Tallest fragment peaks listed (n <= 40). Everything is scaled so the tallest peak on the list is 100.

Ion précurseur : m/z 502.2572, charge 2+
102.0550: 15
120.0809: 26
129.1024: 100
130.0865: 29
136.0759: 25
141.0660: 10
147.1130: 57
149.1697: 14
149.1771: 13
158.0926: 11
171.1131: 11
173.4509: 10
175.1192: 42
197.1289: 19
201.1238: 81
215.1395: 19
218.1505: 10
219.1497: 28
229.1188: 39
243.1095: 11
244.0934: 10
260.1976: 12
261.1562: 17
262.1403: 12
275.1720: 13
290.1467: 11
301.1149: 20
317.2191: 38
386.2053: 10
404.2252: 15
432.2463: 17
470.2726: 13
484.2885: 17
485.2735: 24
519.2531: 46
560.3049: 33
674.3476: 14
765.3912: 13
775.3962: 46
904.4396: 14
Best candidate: VETNGADGIK, 99%
Modified residues: none
Precursor mass error: +1.7 ppm
Bonds covered: 8 of 9
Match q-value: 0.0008
Taxon: Fusobacterium nucleatum
Observed mass: 1002.500 Da
Annotation:
E immonium 102.0550
y1-18 129.1024
y1-17 130.0865
y1 147.1130
GI internal 171.1131
a2 201.1238
b2 229.1188
NGA internal 243.1095
GAD internal 244.0934
y2 260.1976
GADG internal 301.1149
y3 317.2191
y4 432.2463
y5-18 485.2735
y6 560.3049
y7 674.3476
y8 775.3962
y9 904.4396

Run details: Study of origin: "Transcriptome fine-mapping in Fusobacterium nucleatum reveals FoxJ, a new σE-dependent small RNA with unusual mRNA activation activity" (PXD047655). Source species: Fusobacterium nucleatum subsp. nucleatum ATCC 23726. Conditions of this sample: strain: ATCC 23726; material: cells; genome: NZ_CP028109.1. Digestion enzyme: trypsin. The measurements used Orbitrap Fusion as the mass spectrometer and HCD for fragmentation.